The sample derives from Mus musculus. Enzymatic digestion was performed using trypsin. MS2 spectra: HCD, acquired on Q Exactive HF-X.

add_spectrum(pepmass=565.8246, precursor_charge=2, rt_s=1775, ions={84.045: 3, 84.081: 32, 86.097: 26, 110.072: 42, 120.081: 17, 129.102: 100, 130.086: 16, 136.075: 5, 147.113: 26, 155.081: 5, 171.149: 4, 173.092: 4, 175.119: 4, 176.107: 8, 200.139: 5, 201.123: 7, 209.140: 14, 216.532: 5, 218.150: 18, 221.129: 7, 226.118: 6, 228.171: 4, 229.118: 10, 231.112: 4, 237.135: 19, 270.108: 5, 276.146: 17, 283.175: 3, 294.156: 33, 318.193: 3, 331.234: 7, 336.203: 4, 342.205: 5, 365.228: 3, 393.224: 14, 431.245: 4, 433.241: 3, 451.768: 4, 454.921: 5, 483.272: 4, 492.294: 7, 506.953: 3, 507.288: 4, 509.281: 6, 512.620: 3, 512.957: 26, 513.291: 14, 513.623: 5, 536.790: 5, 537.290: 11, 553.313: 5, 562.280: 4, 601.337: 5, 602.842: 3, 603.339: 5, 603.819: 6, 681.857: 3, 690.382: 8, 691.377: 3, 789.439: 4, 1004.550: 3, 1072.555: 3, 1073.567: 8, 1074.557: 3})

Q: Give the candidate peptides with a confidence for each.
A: IDLVKESQAK
How sure: near certain, 99%
Other candidates: none found

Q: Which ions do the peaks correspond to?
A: 84.045 is immonium E-H2O; 84.081 is immonium K-NH3; 86.097 is immonium L/I; 129.102 is y1-H2O; 130.086 is y1-NH3; 147.113 is y1; 200.139 is y2-H2O; 201.123 is a2; 218.150 is y2; 229.118 is b2; 342.205 is b3; 393.224 is b7²⁺; 433.241 is y4; 451.768 is y8²⁺; 509.281 is y9²⁺; 562.280 is y5; 690.382 is y6; 789.439 is y7

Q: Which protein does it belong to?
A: Eukaryotic translation initiation factor 2 subunit 3, X-linked (Eif2s3x, Q9Z0N1), residues 192 to 201; the same sequence is also encoded elsewhere (other genes: 2).

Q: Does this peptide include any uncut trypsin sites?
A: The chain stayed uncut after K5, which makes 1.

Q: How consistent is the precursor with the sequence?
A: The mass error is +0.3 ppm, as the calculated m/z is 565.8244.